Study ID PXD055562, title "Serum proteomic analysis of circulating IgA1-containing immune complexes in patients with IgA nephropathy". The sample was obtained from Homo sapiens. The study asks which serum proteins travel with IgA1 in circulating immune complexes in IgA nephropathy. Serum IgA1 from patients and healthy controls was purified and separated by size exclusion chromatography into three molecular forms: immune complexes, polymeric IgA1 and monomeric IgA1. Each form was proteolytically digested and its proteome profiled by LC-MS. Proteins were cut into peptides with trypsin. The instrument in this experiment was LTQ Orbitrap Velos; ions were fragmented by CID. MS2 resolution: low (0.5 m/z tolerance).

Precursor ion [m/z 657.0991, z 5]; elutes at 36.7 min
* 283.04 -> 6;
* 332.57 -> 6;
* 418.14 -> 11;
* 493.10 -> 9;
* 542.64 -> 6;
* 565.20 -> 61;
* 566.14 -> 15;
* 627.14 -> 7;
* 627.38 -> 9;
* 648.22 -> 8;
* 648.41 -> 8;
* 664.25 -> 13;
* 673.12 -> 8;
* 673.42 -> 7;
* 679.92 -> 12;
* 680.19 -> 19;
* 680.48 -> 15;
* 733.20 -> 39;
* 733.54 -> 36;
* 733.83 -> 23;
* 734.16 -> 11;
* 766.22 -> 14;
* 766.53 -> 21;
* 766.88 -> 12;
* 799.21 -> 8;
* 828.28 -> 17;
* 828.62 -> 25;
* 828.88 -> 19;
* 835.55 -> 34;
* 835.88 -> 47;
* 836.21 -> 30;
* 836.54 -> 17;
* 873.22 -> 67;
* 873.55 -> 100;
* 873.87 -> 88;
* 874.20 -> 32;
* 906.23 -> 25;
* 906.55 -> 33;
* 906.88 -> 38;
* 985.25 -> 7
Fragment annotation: 418.14 y4, 565.20 y5 +F, 283.04 y5(2+), 664.25 y6 +V, 332.57 y6(2+), 733.54 y19(3+), 766.53 y20(3+) +V, 828.62 y21(3+) +W, 799.21 b7, 985.25 b8 +W, 542.64 b9(2+) +V, 835.88 b21(3+), 873.55 b22(3+) +L, 906.55 b23(3+) +V, 566.14 y5 13C
Peptide call: SPCYGYQWVSEEHEEAHHTAYLVFSPSK
Probability correct: 90%
Lower-ranked matches: none
Modified residues: none; Elemental formula: C149H205N37O46S; Monoisotopic mass: 3280.4560 Da; Matched intensity: 41%; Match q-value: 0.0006; Precursor neutral mass: 3280.459 Da; Residues the ladder does not order: S1-Q7, S10-Y21, S25-K28